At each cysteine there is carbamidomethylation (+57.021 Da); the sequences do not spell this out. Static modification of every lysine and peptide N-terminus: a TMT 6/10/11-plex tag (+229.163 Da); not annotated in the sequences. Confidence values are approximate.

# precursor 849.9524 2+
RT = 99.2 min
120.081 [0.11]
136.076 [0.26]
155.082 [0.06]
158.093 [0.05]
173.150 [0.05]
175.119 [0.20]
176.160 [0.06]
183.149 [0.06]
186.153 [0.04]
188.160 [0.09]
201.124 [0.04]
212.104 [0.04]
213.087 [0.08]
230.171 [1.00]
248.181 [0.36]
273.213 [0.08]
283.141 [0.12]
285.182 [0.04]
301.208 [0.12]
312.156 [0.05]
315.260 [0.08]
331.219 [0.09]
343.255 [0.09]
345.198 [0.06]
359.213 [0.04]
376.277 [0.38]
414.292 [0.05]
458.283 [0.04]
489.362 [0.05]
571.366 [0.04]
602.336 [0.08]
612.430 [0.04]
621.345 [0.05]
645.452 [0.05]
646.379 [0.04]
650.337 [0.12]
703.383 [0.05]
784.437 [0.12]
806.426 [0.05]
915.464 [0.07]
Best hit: LSGDTPDVFISYR - 0.90
Mods: only the fixed ones | Elemental formula: C74[13C]4H120N17[15N]O24 | Explained intensity: 48% | Backbone bonds with an ion: 5 of 12
Peak labels: 175.119: y1; 784.437: y6; 343.255: b1; 602.336: b4; 703.383: b5; 915.464: b7; 158.093: y1-NH3; 315.260: a1; 312.156: PDV internal; 120.081: F immonium; 136.076: Y immonium; 230.171: whole tag

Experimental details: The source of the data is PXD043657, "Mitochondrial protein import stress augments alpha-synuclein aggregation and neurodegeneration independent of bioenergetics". The sample analysed here came from Mus musculus. Conditions of this sample: material: spinal cord, Triton X-100 insoluble fraction; extract: 0.5% Triton X-100 insoluble fraction. The peptides come from proteins digested with trypsin. Data acquired on Orbitrap Fusion Lumos.